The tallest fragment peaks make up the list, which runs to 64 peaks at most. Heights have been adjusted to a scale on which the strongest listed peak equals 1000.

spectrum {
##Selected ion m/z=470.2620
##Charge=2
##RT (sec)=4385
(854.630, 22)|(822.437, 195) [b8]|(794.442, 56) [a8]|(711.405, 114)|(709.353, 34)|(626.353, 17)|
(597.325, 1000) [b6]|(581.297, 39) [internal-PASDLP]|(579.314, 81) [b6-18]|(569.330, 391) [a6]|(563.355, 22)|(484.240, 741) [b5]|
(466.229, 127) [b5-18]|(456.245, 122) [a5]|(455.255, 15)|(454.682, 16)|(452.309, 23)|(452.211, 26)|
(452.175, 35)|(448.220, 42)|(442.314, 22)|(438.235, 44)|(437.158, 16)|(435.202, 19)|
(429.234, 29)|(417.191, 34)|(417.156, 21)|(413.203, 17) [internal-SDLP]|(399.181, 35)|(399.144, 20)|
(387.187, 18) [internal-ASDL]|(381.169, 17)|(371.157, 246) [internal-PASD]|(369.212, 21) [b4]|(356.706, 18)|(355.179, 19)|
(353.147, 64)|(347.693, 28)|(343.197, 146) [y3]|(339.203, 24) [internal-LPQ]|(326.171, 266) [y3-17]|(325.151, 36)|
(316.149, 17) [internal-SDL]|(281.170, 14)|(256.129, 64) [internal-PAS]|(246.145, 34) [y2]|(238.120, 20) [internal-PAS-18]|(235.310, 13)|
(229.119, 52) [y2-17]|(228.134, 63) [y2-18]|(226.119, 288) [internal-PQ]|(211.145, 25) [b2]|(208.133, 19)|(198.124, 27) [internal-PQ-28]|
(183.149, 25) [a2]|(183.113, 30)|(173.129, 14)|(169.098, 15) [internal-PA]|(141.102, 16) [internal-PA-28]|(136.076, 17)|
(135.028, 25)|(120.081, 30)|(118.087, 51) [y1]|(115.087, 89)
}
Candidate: IPASDLPQV (98%)
Calculated mass: 938.5073 Da
Bond coverage: 6 of 8
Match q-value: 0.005
Protein: Unconventional myosin-Id (MYO1D, O94832)
Residues: 792-800

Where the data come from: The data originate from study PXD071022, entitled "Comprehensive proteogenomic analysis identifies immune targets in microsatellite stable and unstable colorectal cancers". This sample is of Homo sapiens origin. Digestion: none; peptides measured without protease treatment. Instrument: Orbitrap Ascend.